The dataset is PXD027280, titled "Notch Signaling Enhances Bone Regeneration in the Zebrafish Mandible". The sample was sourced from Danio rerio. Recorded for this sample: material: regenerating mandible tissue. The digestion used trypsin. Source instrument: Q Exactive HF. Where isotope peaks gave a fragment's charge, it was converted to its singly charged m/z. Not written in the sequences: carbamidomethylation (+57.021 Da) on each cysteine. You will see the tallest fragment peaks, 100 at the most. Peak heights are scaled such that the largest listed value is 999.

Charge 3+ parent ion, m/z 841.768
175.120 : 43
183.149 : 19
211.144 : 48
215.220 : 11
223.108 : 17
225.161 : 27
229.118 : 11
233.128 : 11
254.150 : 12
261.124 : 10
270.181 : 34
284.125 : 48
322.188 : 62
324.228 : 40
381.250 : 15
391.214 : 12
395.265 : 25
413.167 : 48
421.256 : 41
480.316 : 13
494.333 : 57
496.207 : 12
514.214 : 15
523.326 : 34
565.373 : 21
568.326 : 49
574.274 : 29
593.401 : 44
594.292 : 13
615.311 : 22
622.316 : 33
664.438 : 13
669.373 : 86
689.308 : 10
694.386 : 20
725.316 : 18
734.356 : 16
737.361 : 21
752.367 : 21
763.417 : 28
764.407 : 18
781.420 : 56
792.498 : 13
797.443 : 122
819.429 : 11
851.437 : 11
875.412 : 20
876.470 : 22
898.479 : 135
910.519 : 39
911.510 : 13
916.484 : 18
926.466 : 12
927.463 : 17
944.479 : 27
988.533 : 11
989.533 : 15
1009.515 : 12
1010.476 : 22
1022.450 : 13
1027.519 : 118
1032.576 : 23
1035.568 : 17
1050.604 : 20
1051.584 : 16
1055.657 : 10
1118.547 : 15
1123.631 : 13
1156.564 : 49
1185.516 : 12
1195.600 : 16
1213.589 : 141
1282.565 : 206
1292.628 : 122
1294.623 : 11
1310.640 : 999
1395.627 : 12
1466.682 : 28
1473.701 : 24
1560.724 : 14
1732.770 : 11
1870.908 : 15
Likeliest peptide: VAVPLIAQGNSYPGEETQTFVFR
Confidence: 0.99
Monoisotopic mass: 2522.2805 Da
Cleavages seen: 17 of 22
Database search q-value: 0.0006
Protein's organism: Danio rerio
Precursor neutral mass: 2522.282 Da
Residues whose order the peaks leave open: V1-V3, P4-L5, G9-N10, T17-Q18
Marked peaks: [(175.120, "y1"), (322.188, "y2"), (421.256, "y3"), (568.326, "y4"), (669.373, "y5"), (898.479, "y7"), (1027.519, "y8"), (1156.564, "y9"), (1213.589, "y10"), (1310.640, "y11"), (1473.701, "y12"), (737.361, "y12++"), (1560.724, "y13"), (270.181, "b3"), (480.316, "b5"), (593.401, "b6"), (664.438, "b7"), (792.498, "b8"), (1050.604, "b11"), (1009.515, "y8-H2O"), (1292.628, "y11-H2O"), (1118.547, "y20-H2O++"), (1032.576, "b11-H2O"), (183.149, "int PL-CO"), (211.144, "int PL"), (233.128, "int YP-CO"), (261.124, "int YP"), (284.125, "int PGE"), (324.228, "int PLI"), (381.250, "int AVPL"), (395.265, "int PLIA"), (413.167, "int PGEE"), (514.214, "int PGEET"), (523.326, "int PLIAQ")]